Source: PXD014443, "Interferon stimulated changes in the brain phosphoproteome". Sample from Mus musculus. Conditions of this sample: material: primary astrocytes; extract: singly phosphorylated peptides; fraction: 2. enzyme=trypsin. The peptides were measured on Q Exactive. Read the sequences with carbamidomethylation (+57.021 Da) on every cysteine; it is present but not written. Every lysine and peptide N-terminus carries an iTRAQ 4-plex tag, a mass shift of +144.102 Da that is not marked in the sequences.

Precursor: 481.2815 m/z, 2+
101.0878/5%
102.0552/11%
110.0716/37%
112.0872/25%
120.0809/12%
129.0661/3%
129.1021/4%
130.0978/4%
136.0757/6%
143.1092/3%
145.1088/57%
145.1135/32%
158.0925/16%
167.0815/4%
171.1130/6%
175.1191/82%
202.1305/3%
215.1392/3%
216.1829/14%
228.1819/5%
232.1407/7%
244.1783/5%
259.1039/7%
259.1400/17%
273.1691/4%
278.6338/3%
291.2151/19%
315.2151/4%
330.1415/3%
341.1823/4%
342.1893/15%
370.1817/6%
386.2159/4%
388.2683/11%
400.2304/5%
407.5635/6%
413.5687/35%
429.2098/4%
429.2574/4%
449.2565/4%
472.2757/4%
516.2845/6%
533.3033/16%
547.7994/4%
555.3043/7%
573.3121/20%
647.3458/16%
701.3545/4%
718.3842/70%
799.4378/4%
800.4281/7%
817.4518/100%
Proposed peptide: VANSGITR (high)
Modifications: only the fixed ones; Calculated mass: 960.5474 Da; Mass error: +1.1 ppm; Organism: Mus musculus; Stretches of unproven order: I6-T7
Fragment matches:
m/z 112.09: imm. R-17
m/z 145.11: tag ion
m/z 158.09: y1-17
m/z 175.12: y1
m/z 216.18: a1
m/z 244.18: b1
m/z 259.10: int(NSG)
m/z 259.14: y2-17
m/z 315.22: b2
m/z 330.14: int(ANSG)
m/z 429.26: b3
m/z 472.28: precursor-18^2
m/z 516.28: b4
m/z 533.30: y5
m/z 555.30: b5-18
m/z 573.31: b5
m/z 647.35: y6
m/z 701.35: y7-17
m/z 718.38: y7